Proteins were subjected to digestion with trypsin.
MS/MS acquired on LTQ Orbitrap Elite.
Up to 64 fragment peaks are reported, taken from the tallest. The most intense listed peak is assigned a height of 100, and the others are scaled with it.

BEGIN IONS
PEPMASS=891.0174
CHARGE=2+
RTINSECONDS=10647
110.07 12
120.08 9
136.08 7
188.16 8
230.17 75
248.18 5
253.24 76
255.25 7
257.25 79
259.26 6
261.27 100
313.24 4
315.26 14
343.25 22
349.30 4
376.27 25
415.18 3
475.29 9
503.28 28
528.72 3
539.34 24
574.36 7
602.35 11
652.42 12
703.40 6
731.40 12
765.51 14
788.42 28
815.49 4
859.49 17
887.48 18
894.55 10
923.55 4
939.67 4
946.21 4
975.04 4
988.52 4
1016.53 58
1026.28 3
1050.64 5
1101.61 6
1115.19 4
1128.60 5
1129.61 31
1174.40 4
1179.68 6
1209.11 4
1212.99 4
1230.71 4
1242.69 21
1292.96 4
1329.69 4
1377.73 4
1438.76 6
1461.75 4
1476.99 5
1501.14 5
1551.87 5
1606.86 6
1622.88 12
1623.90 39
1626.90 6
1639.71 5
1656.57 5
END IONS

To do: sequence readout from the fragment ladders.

The neutral mass calculated from the precursor m/z 891.0174 and charge 2+ is 1780.020 Da.

y series from the C-terminal end, starting value H2O + H+ (19.018):
y1 376.27: +357.25 = K(+229.16)
y2 539.34: +163.07 = Y
y3 652.42: +113.08 = L/I
y4 765.51: +113.09 = L/I
y5 894.55: +129.04 = E
y? 1050.64: +156.09 = a mass that would fit R, or G + V
y? 1179.68: +129.04 = E
Difference between MH+ and the last y ion: 601.35 = a gap, not read here

b ions in order from the N-terminus, measured from a proton (1.007):
b1 343.25: +342.24 = L/I with the terminal +229.16
b2 503.28: +160.03 = C(+57.02)
b3 602.35: +99.07 = V
b4 731.40: +129.05 = E
b5 788.42: +57.02 = G
b6 887.48: +99.06 = V
b7 1016.53: +129.05 = E
b8 1129.61: +113.08 = L/I
b9 1242.69: +113.08 = L/I
From the last b ion up to MH+ less water: 520.33 = a mass that would fit K(+229.16) + Y

For the matched peptide, [TMT6plex]-LC[Carbamidomethyl]VEGVELLYK[TMT6plex], the calculated mass is 1780.021 Da. Note that the steps do not separate L from I.

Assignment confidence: firm
Fragment annotation: 376.27 y1, 539.34 y2, 652.42 y3, 765.51 y4, 894.55 y5, 1050.64 y7, 1179.68 y8, 343.25 b1, 503.28 b2, 602.35 b3, 731.40 b4, 788.42 b5, 887.48 b6, 1016.53 b7, 1129.61 b8, 1242.69 b9, 315.26 a1, 475.29 a2, 574.36 a3, 703.40 a4, 859.49 a6, 1101.61 a8, 415.18 internal EGVE, 136.08 imm. Y, 230.17 tag ion